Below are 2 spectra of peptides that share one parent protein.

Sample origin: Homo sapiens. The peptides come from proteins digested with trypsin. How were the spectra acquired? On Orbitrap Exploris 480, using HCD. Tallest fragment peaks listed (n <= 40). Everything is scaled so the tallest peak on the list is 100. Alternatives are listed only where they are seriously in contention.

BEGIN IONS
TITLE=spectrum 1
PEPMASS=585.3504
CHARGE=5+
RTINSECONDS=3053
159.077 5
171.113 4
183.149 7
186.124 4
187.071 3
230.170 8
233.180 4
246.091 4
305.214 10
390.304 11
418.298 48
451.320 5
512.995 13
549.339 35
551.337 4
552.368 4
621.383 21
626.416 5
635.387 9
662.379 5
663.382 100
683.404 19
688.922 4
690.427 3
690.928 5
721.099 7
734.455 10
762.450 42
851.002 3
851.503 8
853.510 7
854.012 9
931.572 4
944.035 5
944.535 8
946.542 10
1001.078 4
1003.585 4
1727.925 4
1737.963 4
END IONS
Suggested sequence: [TMTpro]-IMNVIGEPIDERGPIK[TMTpro]TK[TMTpro], probability 0.99
Labelled peaks: 451.320 y1, 552.368 y2, 626.416 y6++, 512.995 y8+++, 551.337 y9+++, 931.572 y11++, 621.383 y11+++, 683.404 y13+++, 721.099 y14+++, 418.298 b1, 549.339 b2, 663.382 b3, 762.450 b4, 390.304 a1, 635.387 a3, 734.455 a4, 159.077 internal GE-CO, 171.113 internal IG, 187.071 internal GE, 246.091 internal MN, 305.214 whole tag

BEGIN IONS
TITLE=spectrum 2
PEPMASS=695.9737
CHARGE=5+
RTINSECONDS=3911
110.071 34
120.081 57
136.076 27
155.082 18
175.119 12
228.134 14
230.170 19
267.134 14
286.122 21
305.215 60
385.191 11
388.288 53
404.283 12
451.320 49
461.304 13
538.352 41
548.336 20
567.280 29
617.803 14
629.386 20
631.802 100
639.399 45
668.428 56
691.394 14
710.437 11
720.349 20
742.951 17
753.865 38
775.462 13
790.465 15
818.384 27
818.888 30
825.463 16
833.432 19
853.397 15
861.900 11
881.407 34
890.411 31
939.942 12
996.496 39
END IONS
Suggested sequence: [TMTpro]-EGNDLYHEMIESGVINLK[TMTpro]DATSK[TMTpro], probability 0.99
Labelled peaks: 451.320 y1, 538.352 y2, 639.399 y3, 710.437 y4, 825.463 y5, 629.386 y6++, 742.951 y8++, 720.349 b4, 833.432 b5, 996.496 b6, 567.280 b7++, 631.802 b8++, 753.865 b10++, 818.384 b11++, 861.900 b12++, 890.411 b13++, 939.942 b14++, 881.407 b13-H2O++, 228.134 internal IN, 548.336 internal K[TMTpro]D, 775.462 internal NLK[TMTpro]D, 110.071 H immonium, 136.076 Y immonium, 305.215 whole tag, 818.888 b11++ iso1

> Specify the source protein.
ATP synthase F(1) complex subunit beta, mitochondrial (ATP5F1B, P06576).

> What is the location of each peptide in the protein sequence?
IMNVIGEPIDERGPIKTK (144-161), EGNDLYHEMIESGVINLKDATSK (242-264).

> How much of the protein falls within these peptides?
In residues: 41 of 529, or 8%.